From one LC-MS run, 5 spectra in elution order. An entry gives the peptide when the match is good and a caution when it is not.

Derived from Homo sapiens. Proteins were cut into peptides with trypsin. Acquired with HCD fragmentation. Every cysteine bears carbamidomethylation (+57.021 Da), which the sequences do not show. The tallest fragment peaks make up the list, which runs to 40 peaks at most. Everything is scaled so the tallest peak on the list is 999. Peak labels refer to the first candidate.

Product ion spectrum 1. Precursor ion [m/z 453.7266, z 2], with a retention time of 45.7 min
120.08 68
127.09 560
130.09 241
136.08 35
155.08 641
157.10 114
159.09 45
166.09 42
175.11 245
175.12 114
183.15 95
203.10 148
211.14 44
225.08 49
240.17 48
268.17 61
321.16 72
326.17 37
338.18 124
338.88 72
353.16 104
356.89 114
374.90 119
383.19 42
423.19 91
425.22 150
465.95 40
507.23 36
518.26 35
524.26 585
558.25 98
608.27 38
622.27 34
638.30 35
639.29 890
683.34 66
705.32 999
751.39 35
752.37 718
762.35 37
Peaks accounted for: a2 127.09, imm. Y 136.08, b2 155.08, imm. W 159.09, y1 175.12, PL-CO internal 183.15, PL internal 211.14, a3 240.17, b3 268.17, y2-NH3 321.16, PLN(+0.98) internal 326.17, y2 338.18, b4 383.19, y6 2+ 425.22, y3-NH3 507.23, y3 524.26, y4-NH3 622.27, y4 639.29, y5 752.37
Ranked matches:
1) GPLN(+0.98)WYR (99%)

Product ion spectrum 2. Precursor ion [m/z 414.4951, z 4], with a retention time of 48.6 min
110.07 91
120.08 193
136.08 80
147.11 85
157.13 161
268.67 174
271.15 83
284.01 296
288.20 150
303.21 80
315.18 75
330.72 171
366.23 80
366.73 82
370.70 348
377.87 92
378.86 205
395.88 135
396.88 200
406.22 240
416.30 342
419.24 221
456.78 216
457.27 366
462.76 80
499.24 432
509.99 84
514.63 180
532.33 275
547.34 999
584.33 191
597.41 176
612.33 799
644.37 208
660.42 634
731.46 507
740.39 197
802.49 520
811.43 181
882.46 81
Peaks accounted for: y1 147.11, y2 303.21, y5 2+ 330.72, y6 2+ 366.23, y3 416.30, y8-NH3 2+ 457.27, b8 2+ 462.76, NRPM internal 499.24, y13 3+ 514.63, y4 547.34, a5 584.33, b5 612.33, y5 660.42, y6 731.46, y7 802.49
Ranked matches:
1) INRPMLQAALMLRK (99%)

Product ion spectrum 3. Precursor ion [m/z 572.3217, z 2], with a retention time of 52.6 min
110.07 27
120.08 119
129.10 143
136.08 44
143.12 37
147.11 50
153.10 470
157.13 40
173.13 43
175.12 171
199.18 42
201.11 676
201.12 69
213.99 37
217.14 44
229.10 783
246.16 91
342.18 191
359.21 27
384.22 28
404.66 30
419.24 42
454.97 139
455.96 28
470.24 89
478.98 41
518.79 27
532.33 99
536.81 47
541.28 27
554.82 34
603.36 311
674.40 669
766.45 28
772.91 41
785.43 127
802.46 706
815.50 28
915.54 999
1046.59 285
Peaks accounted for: y1 175.12, a2 201.11, b2 229.10, b3 342.18, LQAA internal 384.22, y3 419.24, b4 470.24, y4 532.33, b5 541.28, y5 603.36, y6 674.40, y7-NH3 785.43, y7 802.46, y8 915.54, y9 1046.59
Ranked matches:
1) PMLQAALMLR (99%)

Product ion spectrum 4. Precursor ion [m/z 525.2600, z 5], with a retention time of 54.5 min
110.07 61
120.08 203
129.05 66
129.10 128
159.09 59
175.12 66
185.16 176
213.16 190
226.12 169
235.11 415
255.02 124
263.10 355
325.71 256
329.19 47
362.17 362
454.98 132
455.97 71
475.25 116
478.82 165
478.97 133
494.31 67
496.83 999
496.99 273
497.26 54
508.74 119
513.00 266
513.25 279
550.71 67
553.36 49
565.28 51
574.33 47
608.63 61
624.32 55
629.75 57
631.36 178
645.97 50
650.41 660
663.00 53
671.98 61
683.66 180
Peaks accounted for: imm. H 110.07, imm. F 120.08, imm. W 159.09, y1 175.12, VL-CO internal 185.16, VL internal 213.16, PQ internal 226.12, a2 235.11, b2 263.10, y5 2+ 325.71, b3 362.17, b4 475.25, y4 553.36, b5 574.33, y14 3+ 608.63, y5 650.41, y16 3+ 683.66
Ranked matches:
1) DFVLVPQMSQHM(+15.99)EDWIPHLKR (55%)
2) DFVLVPQM(+15.99)SQHMEDWIPHLKR (35%)
Localization is not certain.

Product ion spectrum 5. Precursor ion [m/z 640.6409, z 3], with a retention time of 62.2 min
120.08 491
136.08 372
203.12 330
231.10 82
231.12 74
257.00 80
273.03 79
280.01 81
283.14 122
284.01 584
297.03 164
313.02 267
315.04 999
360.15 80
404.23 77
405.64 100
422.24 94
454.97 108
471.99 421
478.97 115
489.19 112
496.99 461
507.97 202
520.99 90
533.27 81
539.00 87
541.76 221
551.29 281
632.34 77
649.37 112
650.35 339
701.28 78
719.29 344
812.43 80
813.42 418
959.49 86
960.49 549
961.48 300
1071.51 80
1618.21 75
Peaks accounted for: imm. F 120.08, imm. Y 136.08, a2 203.12, b2 231.12, y3-H2O 404.23, y3 422.24, TEEE internal 489.19, y4-H2O 533.27, y4 551.29, y5 650.35, b6-H2O 701.28, b6 719.29, y6 813.42, y7 960.49, y8-NH3 1071.51
Ranked matches:
1) MVTEEEIQFYVQ(+0.98)QFK (98%)